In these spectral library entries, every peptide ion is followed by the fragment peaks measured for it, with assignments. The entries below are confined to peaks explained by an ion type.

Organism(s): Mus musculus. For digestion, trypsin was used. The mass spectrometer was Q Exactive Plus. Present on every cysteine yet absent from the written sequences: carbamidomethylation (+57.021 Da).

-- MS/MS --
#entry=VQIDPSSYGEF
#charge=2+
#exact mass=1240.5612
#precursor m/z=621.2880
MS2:
786.329,"3" [y7]
727.359,"15" [b7]
709.349,"10" [b7-H2O]
456.245,"11" [b4]
435.185,"5" [int. PSSY]
357.176,"7" [int. QID]
350.134,"12" [int. YGE]
341.218,"6" [b3]
334.140,"5" [y3-H2O]
326.172,"3" [int. IDP]
308.124,"3" [int. SYG]
277.118,"33" [y2-H2O]
272.124,"6" [int. PSS]
254.114,"9" [int. PSS-H2O]
251.102,"8" [int. SY]
242.148,"4" [int. QI]
229.118,"7" [int. ID]
228.134,"50" [b2]
223.108,"9" [int. SY-CO]
221.092,"12" [int. YG]
211.108,"13" [b2-NH3]
201.123,"9" [int. ID-CO]
200.138,"9" [a2]
187.071,"33" [int. GE]
185.092,"11" [int. PS]
166.086,"86" [y1]
159.076,"13" [int. GE-CO]
157.097,"7" [int. PS-CO]
136.076,"57" [imm(Y)]
120.081,"100" [imm(F)]
102.055,"32" [imm(E)]
101.071,"7" [imm(Q)]
86.097,"56" [imm(L/I)]
Probability: 0.99

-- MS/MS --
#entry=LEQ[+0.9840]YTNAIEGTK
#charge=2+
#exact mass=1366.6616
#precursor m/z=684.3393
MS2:
1254.592,"8" [y11]
1236.583,"3" [y11-H2O]
1125.543,"44" [y10]
1108.520,"13" [y10-NH3]
1107.531,"18" [y10-H2O]
996.500,"42" [y9]
978.480,"5" [y9-H2O]
833.435,"53" [y8]
732.386,"30" [y7]
715.360,"3" [y7-NH3]
618.346,"20" [y6]
547.308,"24" [y5]
450.198,"4" [int. YTNA]
434.223,"36" [y4]
417.222,"3" [y8^2]
416.212,"10" [y4-H2O]
372.174,"18" [b3]
371.194,"3" [int. AIEG]
305.180,"30" [y3]
299.171,"3" [int. NAI]
287.134,"11" [int. TNA]
265.118,"10" [int. YT]
259.092,"12" [int. EQ[+0.9840]]
247.107,"10" [int. YT-H2O]
243.133,"83" [b2]
231.097,"9" [int. EQ[+0.9840]-CO]
216.096,"3" [int. TN]
215.139,"100" [a2]
147.112,"14" [y1]
136.075,"27" [imm(Y)]
130.086,"6" [y1-NH3]
129.102,"14" [y1-H2O]
102.055,"19" [imm(E)]
Probability: 0.99